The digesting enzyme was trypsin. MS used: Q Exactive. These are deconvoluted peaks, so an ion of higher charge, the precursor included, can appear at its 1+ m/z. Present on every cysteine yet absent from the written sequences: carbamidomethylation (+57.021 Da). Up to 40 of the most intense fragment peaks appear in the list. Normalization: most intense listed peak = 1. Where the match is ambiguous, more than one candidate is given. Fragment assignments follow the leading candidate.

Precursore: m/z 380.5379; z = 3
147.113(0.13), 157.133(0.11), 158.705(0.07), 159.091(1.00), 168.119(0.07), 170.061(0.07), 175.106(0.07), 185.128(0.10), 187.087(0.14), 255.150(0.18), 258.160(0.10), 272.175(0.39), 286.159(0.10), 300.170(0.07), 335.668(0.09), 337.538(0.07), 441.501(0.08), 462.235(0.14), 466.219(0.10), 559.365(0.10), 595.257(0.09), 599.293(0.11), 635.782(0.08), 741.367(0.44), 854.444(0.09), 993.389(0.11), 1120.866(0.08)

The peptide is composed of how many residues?
It contains 9 residues.

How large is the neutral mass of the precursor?
1138.592 Da, calculated as (m/z − 1.00728) × 3.

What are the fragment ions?
147.113 y1
157.133 int. LA-CO
159.091 immonium W
185.128 int. LA
258.160 a2
272.175 int. WL-CO
286.159 b2
300.170 int. WL
335.668 y5++
462.235 y3
466.219 int. AAHW
599.293 y4
741.367 y6
854.444 y7

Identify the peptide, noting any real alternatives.
1) VWLAAHWEK (0.99)